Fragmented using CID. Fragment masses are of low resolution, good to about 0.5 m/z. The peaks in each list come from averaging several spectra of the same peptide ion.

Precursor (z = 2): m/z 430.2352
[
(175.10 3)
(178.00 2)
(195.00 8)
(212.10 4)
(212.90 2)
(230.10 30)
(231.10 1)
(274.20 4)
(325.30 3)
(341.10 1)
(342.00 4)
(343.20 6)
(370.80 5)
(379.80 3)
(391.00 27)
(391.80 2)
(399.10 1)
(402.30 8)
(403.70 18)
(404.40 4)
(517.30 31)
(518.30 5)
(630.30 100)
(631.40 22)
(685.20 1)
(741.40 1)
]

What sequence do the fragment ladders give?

The precursor has m/z 430.2352 and charge 2+, which gives a neutral mass of 858.456 Da.

From a start of water plus a proton (19.018), the y ions read from the C-terminal end:
y1 175.10: +156.08 = R
y2 274.20: +99.10 = V
y3 402.30: +128.10 = K/Q
y4 517.30: +115.00 = D
y5 630.30: +113.00 = L/I
Step from the final y ion to the whole peptide (MH+): 229.16 = a mass that would fit D + N, or K/Q + T

b series, N-terminal end first, starting from the mass of a proton (1.007):
b2 230.10: +229.09 = a mass that would fit D + N, or K/Q + T
b3 343.20: +113.10 = L/I

Together the steps give <229.09>LD(K/Q)VR, with each open stretch written as its mass. Mass does not tell L from I, so L stands for either.

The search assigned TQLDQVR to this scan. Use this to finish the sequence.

229.09 Da is TQ, whose residues add up to 229.106.
Its calculated mass is 858.456 Da, and the precursor gives 858.456.

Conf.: 0.99
Fragment assignments: y5 = 630.30 | y4 = 517.30 | b2 = 230.10 | y5 iso1 = 631.40 | y3 = 402.30 | b3 = 343.20 | y6-H2O^2 = 370.80 | y4 iso1 = 518.30 | y2 = 274.20 | b2-H2O = 212.10 | y6^2 = 379.80 | y1 = 175.10 | b3-H2O = 325.30 | y6-NH3 = 741.40